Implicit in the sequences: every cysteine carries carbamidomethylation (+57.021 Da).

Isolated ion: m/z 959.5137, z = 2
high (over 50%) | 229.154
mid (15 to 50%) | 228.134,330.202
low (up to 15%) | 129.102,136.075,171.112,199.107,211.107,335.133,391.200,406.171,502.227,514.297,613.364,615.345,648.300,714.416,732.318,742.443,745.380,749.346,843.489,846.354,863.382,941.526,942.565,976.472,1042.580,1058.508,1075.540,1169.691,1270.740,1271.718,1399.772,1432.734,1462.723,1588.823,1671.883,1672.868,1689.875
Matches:
1. LNYGAETNIVTKQGVTPL (prob. 99%)
Modifications: none | Theoretical neutral mass: 1917.0207 Da | Intensity explained: 84% | Backbone bonds with an ion: 13 of 17 | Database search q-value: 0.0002 | Protein match: Ankyrin-2 (ANK2, Q01484) | Order not fixed by the main ion series: L1-N2, G4-A5, K12-Q13, P17-L18
Assigned peaks:
y2	229.154
y3	330.202
b2	228.134
y9	942.565
y8	843.489
b9	976.472
y7	742.443
b15	1588.823
internal TP	199.107
b16	1689.875
b7	749.346
y11	1169.691
y12	1270.740
imm. Y	136.075
b8	863.382
y13	1399.772
internal TP-28	171.112
b10	1075.540
b16-17	1672.868
b10-17	1058.508
b6	648.300
internal NYG	335.133
internal NYGA	406.171
b3	391.200
b7-17	732.318
b5-17	502.227
b13	1432.734
b8-17	846.354
b16-18	1671.883
b2-17	211.107
b14^2+	745.380

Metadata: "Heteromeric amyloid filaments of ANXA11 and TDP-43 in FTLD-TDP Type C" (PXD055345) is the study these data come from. The sample is from Homo sapiens. Sample conditions: material: prefrontal cortex, sarkosyl-insoluble filament extract; clinical group: FTLD-TDP type C; extract: sarkosyl-insoluble, chymotrypsin digest; fraction: 4. Proteolytic enzyme: chymotrypsin. MS instrument: Q Exactive Plus | fragmentation: HCD.